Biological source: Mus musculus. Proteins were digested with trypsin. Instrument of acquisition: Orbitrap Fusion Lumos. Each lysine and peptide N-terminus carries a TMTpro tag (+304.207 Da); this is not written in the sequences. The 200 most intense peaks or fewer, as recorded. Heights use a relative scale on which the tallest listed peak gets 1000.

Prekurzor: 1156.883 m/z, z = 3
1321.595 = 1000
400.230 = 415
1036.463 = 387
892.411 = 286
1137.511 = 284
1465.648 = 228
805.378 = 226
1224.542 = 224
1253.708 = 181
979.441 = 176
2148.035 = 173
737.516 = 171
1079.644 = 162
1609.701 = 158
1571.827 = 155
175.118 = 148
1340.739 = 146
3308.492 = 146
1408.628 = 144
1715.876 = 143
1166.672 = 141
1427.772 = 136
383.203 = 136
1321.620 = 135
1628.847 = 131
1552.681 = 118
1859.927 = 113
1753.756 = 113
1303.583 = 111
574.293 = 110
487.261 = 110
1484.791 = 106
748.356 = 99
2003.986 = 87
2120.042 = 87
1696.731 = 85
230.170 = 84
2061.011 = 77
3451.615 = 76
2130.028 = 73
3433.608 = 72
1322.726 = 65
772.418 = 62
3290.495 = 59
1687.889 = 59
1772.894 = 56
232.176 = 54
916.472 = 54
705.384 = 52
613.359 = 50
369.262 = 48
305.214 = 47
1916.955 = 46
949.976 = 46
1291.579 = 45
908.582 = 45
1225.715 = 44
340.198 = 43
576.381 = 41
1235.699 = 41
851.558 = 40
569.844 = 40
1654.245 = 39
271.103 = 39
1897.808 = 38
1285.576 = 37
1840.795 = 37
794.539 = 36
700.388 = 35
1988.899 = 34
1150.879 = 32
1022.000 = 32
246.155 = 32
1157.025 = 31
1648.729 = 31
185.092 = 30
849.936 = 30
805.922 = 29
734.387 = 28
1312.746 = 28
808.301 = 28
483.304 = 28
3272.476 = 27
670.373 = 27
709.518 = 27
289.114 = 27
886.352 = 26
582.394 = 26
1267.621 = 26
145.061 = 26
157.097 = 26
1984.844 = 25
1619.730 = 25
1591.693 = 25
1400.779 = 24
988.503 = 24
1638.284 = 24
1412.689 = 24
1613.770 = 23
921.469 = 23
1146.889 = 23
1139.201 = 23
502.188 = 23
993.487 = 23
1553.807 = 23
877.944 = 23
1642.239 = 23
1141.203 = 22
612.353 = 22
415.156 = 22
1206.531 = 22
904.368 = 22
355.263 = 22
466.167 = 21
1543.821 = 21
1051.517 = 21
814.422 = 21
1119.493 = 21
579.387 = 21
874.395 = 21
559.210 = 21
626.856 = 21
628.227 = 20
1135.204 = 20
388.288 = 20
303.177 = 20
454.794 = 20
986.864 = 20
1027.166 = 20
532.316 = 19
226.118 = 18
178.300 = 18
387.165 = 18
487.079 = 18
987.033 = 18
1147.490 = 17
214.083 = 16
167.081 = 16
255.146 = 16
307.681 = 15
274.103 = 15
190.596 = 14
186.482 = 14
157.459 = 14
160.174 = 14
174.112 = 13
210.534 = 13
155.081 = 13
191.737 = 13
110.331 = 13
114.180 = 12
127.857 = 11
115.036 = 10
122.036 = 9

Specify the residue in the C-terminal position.
Arginine, symbol R.

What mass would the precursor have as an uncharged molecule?
It is 3467.627 Da, since (m/z − 1.00728) × 3 gives that value.

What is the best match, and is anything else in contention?
KGGGGNSSSSGSGSGSGSGSPSTGSSGSSSSPGAR
Match probability: 99%

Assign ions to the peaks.
y1 +R at 175.118; y2 +A at 246.155; y3 +G at 303.177; y4 +P at 400.230; y5 +S at 487.261; y6 +S at 574.293; y8 +SS at 748.356; y9 +G at 805.378; y10 +S at 892.411; y11 +S at 979.441; y12 +G at 1036.463; y13 +T at 1137.511; y14 +S at 1224.542; y15 +P at 1321.595; y16 +S at 1408.628; y17 +G at 1465.648; y18 +S at 1552.681; y19 +G at 1609.701; y20 +S at 1696.731; y21 +G at 1753.756; y22 +S at 1840.795; y23 +G at 1897.808; y24 +S at 1984.844; b1 +K at 737.516; b1 2+ at 369.262; b2 +G at 794.539; b3 +G at 851.558; b4 +G at 908.582; b4 2+ at 454.794; b5 2+ +G at 483.304; b6 +N at 1079.644; b7 +S at 1166.672; b8 +S at 1253.708; b9 +S at 1340.739; b10 +S at 1427.772; b11 +G at 1484.791; b12 +S at 1571.827; b13 +G at 1628.847; b14 +S at 1715.876; b15 +G at 1772.894; b16 +S at 1859.927; b17 +G at 1916.955; b18 +S at 2003.986; b19 +G at 2061.011; b20 +S at 2148.035; y4-NH3 at 383.203; y10-H2O at 874.395; y13-H2O at 1119.493; y14-H2O at 1206.531; y15-H2O at 1303.583; y19-H2O at 1591.693; b8-H2O at 1235.699; b9-H2O at 1322.726; b10-H2O 2+ at 705.384; b11-NH3 2+ at 734.387; b12-H2O at 1553.807; b13-H2O 2+ at 805.922; b14-NH3 2+ at 849.936; b15-H2O 2+ at 877.944; b16-H2O 2+ at 921.469; b17-H2O 2+ at 949.976; b18-H2O 2+ at 993.487; b19-H2O 2+ at 1022.000; b20-H2O at 2130.028; a1 at 709.518; a8 at 1225.715; a9 at 1312.746; a12 at 1543.821; a14 at 1687.889; a20 at 2120.042; precursor-H2O 3+ at 1150.879; int(SG) at 145.061; int(PG) at 155.081; int(SP-CO) at 157.097; int(SP-H2O) at 167.081; int(SP) at 185.092; int(PGA) at 226.118; int(NSS-H2O) at 271.103; int(NSS) at 289.114; cleaved tag at 305.214